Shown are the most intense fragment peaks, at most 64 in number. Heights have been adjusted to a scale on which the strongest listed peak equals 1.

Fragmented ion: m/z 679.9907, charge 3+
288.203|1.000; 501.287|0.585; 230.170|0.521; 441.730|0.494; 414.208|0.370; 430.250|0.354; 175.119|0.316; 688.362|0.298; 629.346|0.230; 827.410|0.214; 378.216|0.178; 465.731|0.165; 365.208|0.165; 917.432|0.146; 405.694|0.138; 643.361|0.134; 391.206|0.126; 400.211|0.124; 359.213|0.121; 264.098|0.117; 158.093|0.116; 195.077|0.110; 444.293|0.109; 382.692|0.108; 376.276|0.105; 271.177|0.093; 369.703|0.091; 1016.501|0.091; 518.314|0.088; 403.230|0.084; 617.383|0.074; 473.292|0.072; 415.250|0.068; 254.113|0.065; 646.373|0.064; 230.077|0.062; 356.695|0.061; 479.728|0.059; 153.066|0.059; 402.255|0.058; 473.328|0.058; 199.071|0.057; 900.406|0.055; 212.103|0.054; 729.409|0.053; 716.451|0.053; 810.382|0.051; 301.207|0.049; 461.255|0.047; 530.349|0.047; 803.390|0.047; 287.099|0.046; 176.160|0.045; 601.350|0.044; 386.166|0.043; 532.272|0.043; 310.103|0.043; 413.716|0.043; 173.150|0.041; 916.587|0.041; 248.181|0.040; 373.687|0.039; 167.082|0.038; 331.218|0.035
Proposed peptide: (tmt)-EAAQM(ox)DMVNDGVEDLR
ID confidence: tentative, 60%
Not ruled out: (tmt)-EAAQMDM(ox)VNDGVEDLR (doubtful, 30%)
The site of the modification is ambiguous.
Protein match: Glutathione S-transferase P 1 (Gstp1, P19157)
Taxon: Mus musculus
Ion assignments, taking the likeliest candidate: 158.093 y1-NH3 | 175.119 y1 | 230.077 int. ND | 230.170 intact tag | 271.177 y2-NH3 | 287.099 int. NDG | 288.203 y2 | 331.218 a1 | 359.213 b1 | 386.166 int. VNDG | 402.255 a2 | 403.230 y3 | 430.250 b2 | 473.292 a3 | 501.287 b3 | 532.272 y4 | 601.350 a4 | 629.346 b4 | 688.362 y6 | 803.390 y7 | 827.410 b6-CH4SO | 900.406 y8-NH3 | 917.432 y8 | 1016.501 y9
Probably co-isolated: (tmt)-ANIDVSGPK(tmt) [z=2] - 376.276 y1 | 415.250 b2 | 473.328 y2 | 530.349 y3 | 617.383 y4 | 643.361 b4 | 716.451 y5

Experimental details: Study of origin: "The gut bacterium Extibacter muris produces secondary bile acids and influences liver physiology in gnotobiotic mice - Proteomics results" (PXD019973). Taxon: Mus musculus. Cleaved with trypsin. MS/MS acquired on Q Exactive HF.